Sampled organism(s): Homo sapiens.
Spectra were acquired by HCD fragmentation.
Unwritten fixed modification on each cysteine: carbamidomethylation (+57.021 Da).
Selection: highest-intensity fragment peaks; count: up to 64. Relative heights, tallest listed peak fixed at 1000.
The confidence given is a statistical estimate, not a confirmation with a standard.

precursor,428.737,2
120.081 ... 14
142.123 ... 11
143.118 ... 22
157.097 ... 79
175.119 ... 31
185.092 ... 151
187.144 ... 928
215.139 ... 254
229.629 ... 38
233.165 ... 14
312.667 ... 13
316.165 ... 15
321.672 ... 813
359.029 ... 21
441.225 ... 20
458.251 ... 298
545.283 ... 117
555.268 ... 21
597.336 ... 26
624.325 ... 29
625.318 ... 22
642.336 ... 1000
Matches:
* TLPSPWR: 0.98
Modified residues: none; Elemental formula: C40H61N11O10; Monoisotopic mass: 855.4603 Da; Intensity explained: 95%; Measured neutral mass: 855.459 Da; Residues whose order the peaks leave open: T1-L2, P5-W6
Fragment matches:
642.336  y5
187.144  a2
321.672  y5^2
458.251  y3
215.139  b2
185.092  PS internal
545.283  y4
157.097  PS-CO internal
175.119  y1
624.325  y5-H2O
441.225  y3-NH3
312.667  y5-H2O^2